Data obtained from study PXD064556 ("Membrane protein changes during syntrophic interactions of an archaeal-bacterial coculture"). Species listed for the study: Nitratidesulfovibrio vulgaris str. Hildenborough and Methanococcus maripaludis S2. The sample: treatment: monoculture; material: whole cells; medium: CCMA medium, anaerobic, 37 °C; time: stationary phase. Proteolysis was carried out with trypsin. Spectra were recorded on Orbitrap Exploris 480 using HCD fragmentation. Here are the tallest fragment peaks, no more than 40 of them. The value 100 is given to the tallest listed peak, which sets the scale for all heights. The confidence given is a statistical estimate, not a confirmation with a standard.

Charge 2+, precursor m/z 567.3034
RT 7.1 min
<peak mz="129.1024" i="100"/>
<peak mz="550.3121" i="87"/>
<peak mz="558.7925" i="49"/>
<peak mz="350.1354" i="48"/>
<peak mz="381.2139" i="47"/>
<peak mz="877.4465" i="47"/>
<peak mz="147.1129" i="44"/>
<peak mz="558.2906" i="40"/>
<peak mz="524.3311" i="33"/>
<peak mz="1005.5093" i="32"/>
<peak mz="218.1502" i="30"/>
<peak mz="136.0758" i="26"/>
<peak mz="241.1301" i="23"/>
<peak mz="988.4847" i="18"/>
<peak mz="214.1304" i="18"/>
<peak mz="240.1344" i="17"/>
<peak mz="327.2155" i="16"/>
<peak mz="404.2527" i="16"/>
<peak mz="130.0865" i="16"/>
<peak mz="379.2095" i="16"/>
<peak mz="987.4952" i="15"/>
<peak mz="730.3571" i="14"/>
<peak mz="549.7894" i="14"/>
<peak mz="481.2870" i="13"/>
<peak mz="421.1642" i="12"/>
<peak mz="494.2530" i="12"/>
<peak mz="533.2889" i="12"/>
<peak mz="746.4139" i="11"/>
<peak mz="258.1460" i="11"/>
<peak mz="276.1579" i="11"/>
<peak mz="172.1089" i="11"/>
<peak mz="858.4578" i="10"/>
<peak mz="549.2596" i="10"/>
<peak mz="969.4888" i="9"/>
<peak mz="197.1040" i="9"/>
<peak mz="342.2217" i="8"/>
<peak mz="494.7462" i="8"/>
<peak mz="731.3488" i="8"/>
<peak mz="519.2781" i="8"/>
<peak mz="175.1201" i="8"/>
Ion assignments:
* 147.1129 = y1
* 276.1579 = y2
* 404.2527 = y3
* 519.2781 = y4
* 746.4139 = y6
* 877.4465 = y7
* 1005.5093 = y8
* 730.3571 = b6
* 858.4578 = b7
* 987.4952 = b8
* 494.2530 = b8²⁺
* 129.1024 = y1-H2O
* 130.0865 = y1-NH3
* 258.1460 = y2-H2O
* 988.4847 = y8-NH3
* 494.7462 = y8-NH3²⁺
* 240.1344 = b2-NH3
* 969.4888 = b8-H2O
* 558.2906 = precursor-H2O²⁺
* 558.7925 = precursor-NH3²⁺
Top hit: KQMNIDKEK
Posterior probability: 0.99
Modifications: none
Calculated monoisotopic mass: 1132.5910 Da
Mass error: +1.1 ppm
Share of listed intensity explained: 52%
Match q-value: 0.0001
From protein: CBS domain-containing protein (MMP1016, Q6LYH5)
Neutral mass: 1132.592 Da
Order taken from the database: N4-I5